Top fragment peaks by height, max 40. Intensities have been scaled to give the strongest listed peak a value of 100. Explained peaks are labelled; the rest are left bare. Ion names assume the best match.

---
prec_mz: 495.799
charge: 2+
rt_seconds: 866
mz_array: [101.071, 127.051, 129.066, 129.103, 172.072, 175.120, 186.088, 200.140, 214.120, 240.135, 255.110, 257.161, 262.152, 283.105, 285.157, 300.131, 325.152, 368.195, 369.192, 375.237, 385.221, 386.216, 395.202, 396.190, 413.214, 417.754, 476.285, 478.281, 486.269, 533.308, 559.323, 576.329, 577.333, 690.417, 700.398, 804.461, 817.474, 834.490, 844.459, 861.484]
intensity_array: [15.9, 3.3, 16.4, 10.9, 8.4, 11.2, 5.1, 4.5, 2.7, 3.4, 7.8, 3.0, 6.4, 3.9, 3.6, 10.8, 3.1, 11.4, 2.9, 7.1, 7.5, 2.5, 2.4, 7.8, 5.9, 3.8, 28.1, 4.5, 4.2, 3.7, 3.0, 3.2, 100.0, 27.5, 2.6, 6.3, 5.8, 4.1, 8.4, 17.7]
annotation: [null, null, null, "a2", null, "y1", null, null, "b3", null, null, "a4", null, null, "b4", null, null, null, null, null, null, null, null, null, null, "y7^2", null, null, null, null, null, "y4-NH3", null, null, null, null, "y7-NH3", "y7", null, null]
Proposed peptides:
  GVGALYVRR (90%)
Modified residues: none | Molecular formula: C44H75N15O11 | Theoretical neutral mass: 989.5770 Da | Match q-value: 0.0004 | From protein: Cysteine desulfurase (DVU_0664, Q72EB4) | Protein positions: 207-215 | Taxon: Nitratidesulfovibrio vulgaris | Measured neutral mass: 989.583 Da | Residues whose order the peaks leave open: G1-V2, L5-R8
Probable second peptide in the scan: GAGNITTLSR (2+), giving 129.066 b2 | 186.088 b3 | 262.152 y2 | 300.131 b4 | 375.237 y3 | 413.214 b5 | 476.285 y4 | 577.333 y5 | 690.417 y6 | 804.461 y7 | 861.484 y8

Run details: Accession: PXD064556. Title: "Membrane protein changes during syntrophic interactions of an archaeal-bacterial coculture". Organisms in this study: Nitratidesulfovibrio vulgaris str. Hildenborough and Methanococcus maripaludis S2. The peptides result from digestion with trypsin. Instrument and fragmentation method: Orbitrap Exploris 480, HCD.